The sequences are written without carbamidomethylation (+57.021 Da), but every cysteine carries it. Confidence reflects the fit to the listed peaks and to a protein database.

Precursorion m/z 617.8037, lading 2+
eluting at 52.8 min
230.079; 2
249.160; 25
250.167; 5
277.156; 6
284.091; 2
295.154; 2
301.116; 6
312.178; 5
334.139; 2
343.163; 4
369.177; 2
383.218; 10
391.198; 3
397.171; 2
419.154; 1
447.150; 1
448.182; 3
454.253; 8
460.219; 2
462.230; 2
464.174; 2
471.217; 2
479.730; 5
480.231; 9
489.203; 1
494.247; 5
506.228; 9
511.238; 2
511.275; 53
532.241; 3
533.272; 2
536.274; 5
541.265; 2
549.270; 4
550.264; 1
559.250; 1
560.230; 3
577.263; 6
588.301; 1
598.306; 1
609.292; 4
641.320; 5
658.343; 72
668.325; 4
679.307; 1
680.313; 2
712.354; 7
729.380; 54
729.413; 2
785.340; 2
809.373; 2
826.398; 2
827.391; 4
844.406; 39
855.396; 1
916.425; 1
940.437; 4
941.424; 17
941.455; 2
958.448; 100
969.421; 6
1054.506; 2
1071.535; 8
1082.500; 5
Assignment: YINDAFGAAHR (secure)
Formula: C55H79N17O16
Calculated monoisotopic mass: 1233.5891 Da
Error: +3.1 ppm
Share of listed intensity explained: 87%
Backbone bonds with an ion: 9 of 10
Residues whose order the peaks leave open: H10-R11
Interpreted peaks:
int ND 230.079
a2+ 249.160
b2+ 277.156
y2-NH3+ 295.154
int NDA 301.116
y2+ 312.178
int DAF 334.139
int IND 343.163
y3+ 383.218
b3+ 391.198
int NDAF 448.182
y4+ 454.253
y9-NH3++ 471.217
y9++ 479.730
b4-NH3+ 489.203
y5-NH3+ 494.247
b4+ 506.228
y5+ 511.275
y10++ 536.274
a5+ 549.270
b5-H2O+ 559.250
b5+ 577.263
p-NH3++ 609.292
y6-NH3+ 641.320
y6+ 658.343
y7-NH3+ 712.354
y7+ 729.380
y8-H2O+ 826.398
y8+ 844.406
y9-H2O+ 940.437
y9-NH3+ 941.424
y9+ 958.448
y10-NH3+ 1054.506
y10+ 1071.535

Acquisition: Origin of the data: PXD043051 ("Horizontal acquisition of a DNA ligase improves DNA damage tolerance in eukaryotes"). Source organism: Adineta vaga. Sample conditions: material: whole animal soluble protein extract. The enzyme used for digestion was trypsin. MS/MS acquired on timsTOF Pro.